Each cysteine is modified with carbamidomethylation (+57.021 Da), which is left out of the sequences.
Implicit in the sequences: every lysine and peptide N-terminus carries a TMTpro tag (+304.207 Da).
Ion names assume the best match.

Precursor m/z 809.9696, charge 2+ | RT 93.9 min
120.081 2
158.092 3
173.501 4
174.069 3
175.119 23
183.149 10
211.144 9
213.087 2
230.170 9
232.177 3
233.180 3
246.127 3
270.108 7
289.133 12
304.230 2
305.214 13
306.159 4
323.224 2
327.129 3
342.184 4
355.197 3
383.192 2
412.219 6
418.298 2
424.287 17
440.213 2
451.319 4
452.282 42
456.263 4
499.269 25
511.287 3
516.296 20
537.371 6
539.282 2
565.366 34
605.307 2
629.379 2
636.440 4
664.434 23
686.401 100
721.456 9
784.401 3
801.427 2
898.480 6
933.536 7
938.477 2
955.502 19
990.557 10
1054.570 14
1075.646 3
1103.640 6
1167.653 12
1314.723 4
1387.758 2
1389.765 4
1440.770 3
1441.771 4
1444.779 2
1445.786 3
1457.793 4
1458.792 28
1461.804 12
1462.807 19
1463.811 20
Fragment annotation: 175.119 y1 +R | 306.159 y2 +M | 516.296 y4 +PI | 629.379 y5 +I | 686.401 y6 +G | 801.427 y7 +D | 898.480 y8 +P | 955.502 y9 +G | 1054.570 y10 +V | 1167.653 y11 +L | 452.282 b1 +F | 565.366 b2 +L | 664.434 b3 +V | 721.456 b4 +G | 933.536 b6 +PD | 990.557 b7 +G | 1103.640 b8 +I | 158.092 y1-17 | 289.133 y2-17 | 499.269 y4-17 | 784.401 y7-17 | 938.477 y9-17 | 424.287 a1 | 537.371 a2 | 636.440 a3 | 1075.646 a8 | 183.149 int IP-28 | 211.144 int IP | 213.087 int PD | 270.108 int GPD | 327.129 int GPDG | 342.184 int PIM | 383.192 int PDGI | 120.081 imm. F | 305.214 intact tag
Peptide candidates:
- FLVGPDGIPIMR 0.99
Precursor error: +0.6 ppm | Bonds covered: 10 of 11 | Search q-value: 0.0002 | Protein's organism: Rattus norvegicus | Order taken from the database: P9-I10

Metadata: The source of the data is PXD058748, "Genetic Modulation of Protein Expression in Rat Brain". Organism of origin: Rattus norvegicus. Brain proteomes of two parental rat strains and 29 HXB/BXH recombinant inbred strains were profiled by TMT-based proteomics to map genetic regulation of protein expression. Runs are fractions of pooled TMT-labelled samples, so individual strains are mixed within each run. Sample details: material: whole brain. Proteolytic enzyme: trypsin. Instrument: Orbitrap Fusion; fragmentation: HCD.